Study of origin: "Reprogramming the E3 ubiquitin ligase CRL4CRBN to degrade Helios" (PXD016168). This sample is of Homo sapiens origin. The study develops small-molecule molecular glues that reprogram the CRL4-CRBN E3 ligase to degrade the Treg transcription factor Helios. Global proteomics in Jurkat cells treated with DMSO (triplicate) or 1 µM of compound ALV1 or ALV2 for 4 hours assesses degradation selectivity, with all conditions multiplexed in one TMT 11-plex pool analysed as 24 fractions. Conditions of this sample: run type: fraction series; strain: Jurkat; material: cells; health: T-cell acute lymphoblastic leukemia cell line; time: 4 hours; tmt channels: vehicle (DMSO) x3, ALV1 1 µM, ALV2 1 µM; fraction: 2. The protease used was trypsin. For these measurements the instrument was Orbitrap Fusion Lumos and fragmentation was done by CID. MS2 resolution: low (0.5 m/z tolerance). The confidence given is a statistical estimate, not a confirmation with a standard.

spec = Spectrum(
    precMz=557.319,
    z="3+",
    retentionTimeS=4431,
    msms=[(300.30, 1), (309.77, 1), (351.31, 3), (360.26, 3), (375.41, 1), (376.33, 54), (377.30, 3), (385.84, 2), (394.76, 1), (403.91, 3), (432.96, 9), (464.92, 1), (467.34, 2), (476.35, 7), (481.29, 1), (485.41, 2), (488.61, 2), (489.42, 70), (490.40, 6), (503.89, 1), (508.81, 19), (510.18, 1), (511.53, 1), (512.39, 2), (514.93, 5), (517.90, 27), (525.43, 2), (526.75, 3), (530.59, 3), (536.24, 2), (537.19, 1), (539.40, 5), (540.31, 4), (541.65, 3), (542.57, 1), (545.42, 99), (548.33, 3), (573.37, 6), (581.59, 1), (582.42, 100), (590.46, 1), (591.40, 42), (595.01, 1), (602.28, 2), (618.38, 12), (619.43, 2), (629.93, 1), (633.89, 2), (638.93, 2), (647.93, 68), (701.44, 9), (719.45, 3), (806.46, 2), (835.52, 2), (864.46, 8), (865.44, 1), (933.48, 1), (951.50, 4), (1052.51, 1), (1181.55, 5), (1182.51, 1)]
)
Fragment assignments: 360.26 is y4^2+, 376.33 is y1, 377.30 is y1 M+1, 403.91 is y5^2+, 432.96 is b6^2+, 467.34 is b7-18^2+, 485.41 is y6^2+, 489.42 is y2, 490.40 is y2 M+1, 517.90 is b8-18^2+, 526.75 is b8^2+, 582.42 is b9-18^2+, 591.40 is b9^2+, 618.38 is y3, 619.43 is y3 M+1, 647.93 is b10^2+, 701.44 is b5, 719.45 is y4, 806.46 is y5, 864.46 is b6, 865.44 is b6 M+1, 951.50 is b7, 1052.51 is b8, 1181.55 is b9, 1182.51 is b9 M+1
Sequence: [+229.1629]-VGSEVYSTEIK[+229.1629] (99%)
Share of listed intensity explained: 70%
Bond coverage: 6 of 10
Protein match: RuvB-like 1 (RUVBL1, Q9Y265)
Protein positions: 97-107
Neutral mass: 1668.935 Da